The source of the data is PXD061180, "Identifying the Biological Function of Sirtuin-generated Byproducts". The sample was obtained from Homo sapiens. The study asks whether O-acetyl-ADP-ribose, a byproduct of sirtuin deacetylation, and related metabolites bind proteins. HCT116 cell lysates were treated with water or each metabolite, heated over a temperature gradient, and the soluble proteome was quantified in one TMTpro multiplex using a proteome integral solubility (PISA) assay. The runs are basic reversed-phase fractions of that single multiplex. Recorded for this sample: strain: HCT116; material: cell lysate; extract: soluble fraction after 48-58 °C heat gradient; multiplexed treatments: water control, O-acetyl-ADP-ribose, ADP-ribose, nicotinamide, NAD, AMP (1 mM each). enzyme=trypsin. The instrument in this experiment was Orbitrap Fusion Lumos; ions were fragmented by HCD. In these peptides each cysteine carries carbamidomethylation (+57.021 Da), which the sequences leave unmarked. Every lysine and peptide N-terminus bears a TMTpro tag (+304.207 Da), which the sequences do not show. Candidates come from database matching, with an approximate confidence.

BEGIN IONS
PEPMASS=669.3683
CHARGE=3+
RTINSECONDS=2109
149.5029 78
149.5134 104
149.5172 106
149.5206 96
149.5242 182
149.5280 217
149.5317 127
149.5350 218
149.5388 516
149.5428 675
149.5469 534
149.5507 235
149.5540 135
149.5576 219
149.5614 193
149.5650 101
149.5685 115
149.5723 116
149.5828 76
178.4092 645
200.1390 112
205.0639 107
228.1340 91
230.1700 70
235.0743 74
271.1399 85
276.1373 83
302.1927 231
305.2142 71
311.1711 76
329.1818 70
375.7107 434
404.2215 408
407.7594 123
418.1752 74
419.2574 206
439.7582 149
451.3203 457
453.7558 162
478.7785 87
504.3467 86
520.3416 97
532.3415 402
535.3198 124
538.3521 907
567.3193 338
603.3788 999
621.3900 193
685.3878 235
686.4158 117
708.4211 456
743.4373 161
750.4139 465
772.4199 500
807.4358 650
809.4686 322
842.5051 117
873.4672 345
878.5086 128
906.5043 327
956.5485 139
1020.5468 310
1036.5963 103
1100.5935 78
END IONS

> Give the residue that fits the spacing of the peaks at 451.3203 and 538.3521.
A residue mass of 87.0320, that of serine (S), matches the observed gap of 87.0318.

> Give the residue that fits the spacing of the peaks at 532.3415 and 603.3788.
The separation is 71.0373, consistent with alanine (A) at residue mass 71.0371.

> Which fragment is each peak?
* 451.3203 = y1
* 538.3521 = y2
* 685.3878 = y3
* 772.4199 = y4
* 873.4672 = y5
* 1100.5935 = y7
* 419.2574 = b1
* 532.3415 = b2
* 603.3788 = b3
* 750.4139 = b4
* 807.4358 = b5
* 906.5043 = b6
* 1020.5468 = b7
* 520.3416 = y2-H2O
* 621.3900 = y3-CH4SO
* 708.4211 = y4-CH4SO
* 809.4686 = y5-CH4SO
* 1036.5963 = y7-CH4SO
* 686.4158 = b4-CH4SO
* 743.4373 = b5-CH4SO
* 842.5051 = b6-CH4SO
* 956.5485 = b7-CH4SO
* 504.3467 = a2
* 878.5086 = a6
* 271.1399 = int(GVN)
* 311.1711 = int(NLT-H2O)
* 329.1818 = int(NLT)
* 418.1752 = int(M[Oxidation]GVN)
* 305.2142 = intact tag

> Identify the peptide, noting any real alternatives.
NLAM[Oxidation]GVNLTSM[Oxidation]SK
Certainty: 0.99

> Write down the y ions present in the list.
y1, y2, y3, y4, y5 and y7.

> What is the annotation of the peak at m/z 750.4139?
The signal at m/z 750.4139 is annotated b4: the first 4 residues (NLAM), charge 1+.